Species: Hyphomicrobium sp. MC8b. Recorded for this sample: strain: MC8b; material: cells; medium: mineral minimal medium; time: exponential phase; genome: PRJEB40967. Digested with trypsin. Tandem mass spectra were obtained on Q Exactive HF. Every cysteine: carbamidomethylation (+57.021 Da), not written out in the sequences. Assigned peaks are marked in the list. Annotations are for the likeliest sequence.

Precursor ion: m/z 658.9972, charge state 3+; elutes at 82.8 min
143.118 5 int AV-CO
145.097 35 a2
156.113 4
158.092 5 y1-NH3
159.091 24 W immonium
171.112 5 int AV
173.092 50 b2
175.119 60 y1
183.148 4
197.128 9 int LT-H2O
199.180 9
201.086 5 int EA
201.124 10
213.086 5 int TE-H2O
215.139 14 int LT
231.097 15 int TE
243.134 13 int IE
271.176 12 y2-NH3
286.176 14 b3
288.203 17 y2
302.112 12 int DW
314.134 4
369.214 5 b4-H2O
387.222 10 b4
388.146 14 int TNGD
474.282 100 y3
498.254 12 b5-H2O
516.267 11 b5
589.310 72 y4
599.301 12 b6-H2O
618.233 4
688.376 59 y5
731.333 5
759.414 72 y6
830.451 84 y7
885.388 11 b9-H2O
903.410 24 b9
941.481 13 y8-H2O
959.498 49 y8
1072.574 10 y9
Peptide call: TALTETNGDIEAAVDWLR (secure)
Precursor error: +0.2 ppm
Explained intensity: 95%
Cleavages seen: 13 of 17
Protein: Elongation factor Ts (tsf, A0A1I7NFY4)
Residues the ladder does not order: T1-A2, T6-D9